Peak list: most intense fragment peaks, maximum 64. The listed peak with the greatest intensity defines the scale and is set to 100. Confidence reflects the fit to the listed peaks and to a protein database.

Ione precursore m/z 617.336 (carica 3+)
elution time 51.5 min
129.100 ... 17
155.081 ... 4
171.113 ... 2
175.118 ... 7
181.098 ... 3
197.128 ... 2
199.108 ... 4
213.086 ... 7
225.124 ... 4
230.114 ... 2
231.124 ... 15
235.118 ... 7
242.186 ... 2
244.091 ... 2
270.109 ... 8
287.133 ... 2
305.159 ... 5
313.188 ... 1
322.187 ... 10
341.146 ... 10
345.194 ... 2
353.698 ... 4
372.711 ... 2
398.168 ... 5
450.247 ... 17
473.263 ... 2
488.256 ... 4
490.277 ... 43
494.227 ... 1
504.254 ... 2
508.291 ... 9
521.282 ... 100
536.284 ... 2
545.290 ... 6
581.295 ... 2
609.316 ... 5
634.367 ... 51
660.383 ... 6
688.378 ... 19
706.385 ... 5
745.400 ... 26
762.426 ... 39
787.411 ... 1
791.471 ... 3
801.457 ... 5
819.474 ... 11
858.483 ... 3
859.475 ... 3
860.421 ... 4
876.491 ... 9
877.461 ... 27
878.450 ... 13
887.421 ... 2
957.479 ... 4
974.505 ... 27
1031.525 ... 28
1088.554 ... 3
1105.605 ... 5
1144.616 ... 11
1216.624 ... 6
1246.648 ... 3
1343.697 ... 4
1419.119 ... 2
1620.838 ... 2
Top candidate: [Acetyl]-SLKHPTLGPDQIAQFR, confident
Mods: acetylation on the N-terminus
Monoisotopic mass: 1848.9846 Da
From protein: Calmodulin (SMACR_07478, A0A8S8ZKJ6)
Position in protein: 2-17
Measured neutral mass: 1848.986 Da
Assigned peaks:
129.100 ... 17 = ?
155.081 ... 4 = GP internal
171.113 ... 2 = LG internal
175.118 ... 7 = y1
181.098 ... 3 = PT-H2O internal
197.128 ... 2 = ?
199.108 ... 4 = PT internal
213.086 ... 7 = PD internal
225.124 ... 4 = b2-H2O
230.114 ... 2 = ?
231.124 ... 15 = ?
235.118 ... 7 = HP internal
242.186 ... 2 = LK internal
244.091 ... 2 = DQ internal
270.109 ... 8 = GPD internal
287.133 ... 2 = ?
305.159 ... 5 = y2-NH3
313.188 ... 1 = QIA internal
322.187 ... 10 = y2
341.146 ... 10 = PDQ internal
345.194 ... 2 = ?
353.698 ... 4 = b6²⁺
372.711 ... 2 = ?
398.168 ... 5 = GPDQ internal
450.247 ... 17 = y3
473.263 ... 2 = ?
488.256 ... 4 = ?
490.277 ... 43 = b4-H2O
494.227 ... 1 = ?
504.254 ... 2 = y4-NH3
508.291 ... 9 = b4
521.282 ... 100 = y4
536.284 ... 2 = b10-NH3²⁺
545.290 ... 6 = ?
581.295 ... 2 = PTLGPD internal
609.316 ... 5 = ?
634.367 ... 51 = y5
660.383 ... 6 = ?
688.378 ... 19 = b6-H2O
706.385 ... 5 = b6
745.400 ... 26 = y6-NH3
762.426 ... 39 = y6
787.411 ... 1 = ?
791.471 ... 3 = ?
801.457 ... 5 = b7-H2O
819.474 ... 11 = b7
858.483 ... 3 = b8-H2O
859.475 ... 3 = b8-NH3
860.421 ... 4 = y7-NH3
876.491 ... 9 = b8
877.461 ... 27 = y7
878.450 ... 13 = ?
887.421 ... 2 = ?
957.479 ... 4 = y8-NH3
974.505 ... 27 = y8
1031.525 ... 28 = y9
1088.554 ... 3 = b10
1105.605 ... 5 = ?
1144.616 ... 11 = y10
1216.624 ... 6 = b11
1246.648 ... 3 = ?
1343.697 ... 4 = ?
1419.119 ... 2 = ?
1620.838 ... 2 = ?

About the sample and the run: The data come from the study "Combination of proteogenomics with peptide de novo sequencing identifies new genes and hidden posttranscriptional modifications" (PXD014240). The material is from Sordaria macrospora. Recorded for this sample: strain: R19027 (wild type); genotype: wild type; genome: PRJNA391581; material: mycelium; time: 7 days; medium: BMM liquid medium; method: trypsin digestion, pH 8. The protease used was trypsin.